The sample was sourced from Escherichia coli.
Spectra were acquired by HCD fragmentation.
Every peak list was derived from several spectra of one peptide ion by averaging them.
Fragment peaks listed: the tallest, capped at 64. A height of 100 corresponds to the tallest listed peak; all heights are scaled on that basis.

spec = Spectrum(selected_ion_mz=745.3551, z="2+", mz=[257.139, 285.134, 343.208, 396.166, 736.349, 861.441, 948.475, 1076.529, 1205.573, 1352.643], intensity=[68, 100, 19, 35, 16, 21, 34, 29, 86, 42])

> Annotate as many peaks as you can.
343.208 → y3 +PAR
861.441 → y8
948.475 → y9 +S
1076.529 → y10 +Q
1205.573 → y11 +E
1352.643 → y12 +F
285.134 → b2 +HF
396.166 → b3-H2O
257.139 → a2
736.349 → precursor-H2O(2+)

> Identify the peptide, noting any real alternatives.
HFEQSSTTTQPAR (confident, 99%)

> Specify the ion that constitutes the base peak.
m/z 285.134 is assigned as b2, that is, the first 2 residues (HF), charge 1+.

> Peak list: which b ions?
b2.

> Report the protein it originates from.
Cytochrome bd-I ubiquinol oxidase subunit 1 (cydA, P0ABJ9), residues 510 to 522.